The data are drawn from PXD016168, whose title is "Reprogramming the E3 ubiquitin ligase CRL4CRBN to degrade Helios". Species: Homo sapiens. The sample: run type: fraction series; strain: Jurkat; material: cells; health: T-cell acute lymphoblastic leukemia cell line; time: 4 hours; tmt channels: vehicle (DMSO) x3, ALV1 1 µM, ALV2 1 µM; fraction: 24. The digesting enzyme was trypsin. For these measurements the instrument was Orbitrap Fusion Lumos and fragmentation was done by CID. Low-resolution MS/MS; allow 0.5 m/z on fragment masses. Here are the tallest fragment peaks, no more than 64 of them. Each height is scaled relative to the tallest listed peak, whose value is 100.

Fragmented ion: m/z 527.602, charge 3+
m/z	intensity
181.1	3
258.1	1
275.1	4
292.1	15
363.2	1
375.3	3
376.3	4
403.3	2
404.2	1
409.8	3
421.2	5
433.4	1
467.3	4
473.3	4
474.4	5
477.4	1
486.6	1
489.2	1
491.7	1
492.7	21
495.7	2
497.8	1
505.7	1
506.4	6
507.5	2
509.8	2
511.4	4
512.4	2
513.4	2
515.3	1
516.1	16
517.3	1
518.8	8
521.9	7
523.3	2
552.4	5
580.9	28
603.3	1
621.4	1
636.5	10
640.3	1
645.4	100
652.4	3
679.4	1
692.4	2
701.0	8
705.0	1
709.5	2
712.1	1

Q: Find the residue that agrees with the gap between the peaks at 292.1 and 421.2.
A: The separation is 129.1, consistent with glutamate (E) at residue mass 129.0.

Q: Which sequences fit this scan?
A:
1. YQEGGVESAFHK(tmt) (prob. 0.99)

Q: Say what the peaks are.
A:
* 376.3 = y1
* 409.8 = y5 2+
* 474.4 = y6 2+
* 552.4 = y8 2+
* 580.9 = y9 2+
* 645.4 = y10 2+
* 709.5 = y11 2+
* 292.1 = b2
* 421.2 = b3
* 636.5 = y10-H2O 2+
* 275.1 = b2-NH3
* 403.3 = b3-H2O
* 521.9 = precursor-H2O 3+

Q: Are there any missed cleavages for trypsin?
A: It has none.

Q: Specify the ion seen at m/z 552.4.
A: The ion y8 2+ accounts for m/z 552.4: the last 8 residues (GVESAFHK), charge 2+.